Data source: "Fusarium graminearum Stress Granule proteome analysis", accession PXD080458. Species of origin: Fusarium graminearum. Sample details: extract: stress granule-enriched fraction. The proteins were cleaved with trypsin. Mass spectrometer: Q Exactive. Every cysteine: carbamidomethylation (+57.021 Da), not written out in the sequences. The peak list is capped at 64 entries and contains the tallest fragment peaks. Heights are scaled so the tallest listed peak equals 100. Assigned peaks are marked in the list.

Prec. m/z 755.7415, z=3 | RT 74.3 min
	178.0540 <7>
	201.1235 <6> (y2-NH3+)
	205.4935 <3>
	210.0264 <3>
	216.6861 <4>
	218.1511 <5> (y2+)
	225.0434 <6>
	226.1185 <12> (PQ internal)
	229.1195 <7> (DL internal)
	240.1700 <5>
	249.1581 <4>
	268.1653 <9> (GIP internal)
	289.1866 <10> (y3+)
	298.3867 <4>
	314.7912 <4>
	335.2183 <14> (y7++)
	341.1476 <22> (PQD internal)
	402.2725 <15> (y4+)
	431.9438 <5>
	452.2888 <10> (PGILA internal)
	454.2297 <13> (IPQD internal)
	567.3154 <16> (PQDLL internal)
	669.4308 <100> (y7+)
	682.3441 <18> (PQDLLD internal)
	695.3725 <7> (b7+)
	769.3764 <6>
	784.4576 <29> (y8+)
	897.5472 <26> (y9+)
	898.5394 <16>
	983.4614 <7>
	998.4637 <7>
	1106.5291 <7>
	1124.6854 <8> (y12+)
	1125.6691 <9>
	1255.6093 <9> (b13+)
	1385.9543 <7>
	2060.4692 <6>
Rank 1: AGIPQDLLDSMGGIIDPGILAAK
How sure: 90%
Other contenders: n/a
Chemical formula: C100H169N25O32S; Error: -2.6 ppm; Explained intensity: 75%; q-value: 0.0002; Protein: Large ribosomal subunit protein uL2m (FUG_LOCUS580563, A0A2H3FU39); Position in protein: 175-197; Observed mass: 2264.203 Da; Stretches of unproven order: A1-L7, L8-M11, P17-I19, A22-K23